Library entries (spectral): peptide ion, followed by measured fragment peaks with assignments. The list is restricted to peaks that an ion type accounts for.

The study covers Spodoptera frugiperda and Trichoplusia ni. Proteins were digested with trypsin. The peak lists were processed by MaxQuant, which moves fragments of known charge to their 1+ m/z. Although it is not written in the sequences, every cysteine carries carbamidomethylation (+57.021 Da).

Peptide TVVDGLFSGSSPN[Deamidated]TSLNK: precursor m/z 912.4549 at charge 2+
mz 120.081 intens 40 (imm F)
mz 147.113 intens 62 (y1)
mz 173.129 intens 525 (a2)
mz 183.113 intens 48 (b2-H2O)
mz 201.124 intens 542 (b2)
mz 261.156 intens 199 (y2)
mz 272.123 intens 195 (int. VDG)
mz 286.139 intens 201 (int. DGL)
mz 385.210 intens 57 (int. VDGL)
mz 461.271 intens 89 (y4)
mz 562.323 intens 553 (y5)
mz 567.316 intens 69 (b6-H2O)
mz 757.378 intens 53 (y7-NH3)
mz 774.399 intens 999 (y7)
mz 861.436 intens 201 (y8)
mz 948.461 intens 74 (y9)
mz 1005.481 intens 417 (y10)
mz 1092.516 intens 560 (y11)
mz 1239.570 intens 377 (y12)
How sure: firm

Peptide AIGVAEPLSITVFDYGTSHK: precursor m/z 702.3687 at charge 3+
mz 120.081 intens 74 (imm F)
mz 129.102 intens 206 (y1-H2O)
mz 157.134 intens 781 (a2)
mz 185.129 intens 286 (b2)
mz 228.135 intens 178 (int. GVA)
mz 242.150 intens 262 (b3)
mz 280.167 intens 72 (int. PLS-H2O)
mz 298.175 intens 70 (int. PLS)
mz 529.274 intens 81 (y5)
mz 692.337 intens 260 (y6)
mz 807.358 intens 70 (y7)
mz 954.434 intens 462 (y8)
mz 1053.503 intens 312 (y9)
mz 1154.548 intens 999 (y10)
mz 1267.633 intens 396 (y11)
mz 1354.670 intens 623 (y12)
mz 1564.798 intens 436 (y14)
How sure: firm

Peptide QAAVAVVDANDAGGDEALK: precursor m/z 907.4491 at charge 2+
mz 182.091 intens 106 (b2-H2O)
mz 200.102 intens 522 (b2)
mz 242.150 intens 136 (int. AAV)
mz 271.141 intens 678 (b3)
mz 352.199 intens 174 (b4-H2O)
mz 353.184 intens 455 (b4-NH3)
mz 370.207 intens 238 (b4)
mz 424.219 intens 401 (b5-NH3)
mz 441.250 intens 197 (b5)
mz 540.309 intens 143 (b6)
mz 689.351 intens 128 (y7)
mz 760.384 intens 423 (y8)
mz 1060.493 intens 439 (y11)
mz 1175.514 intens 999 (y12)
mz 1274.583 intens 819 (y13)
mz 1373.636 intens 207 (y14)
mz 1444.684 intens 873 (y15)
How sure: firm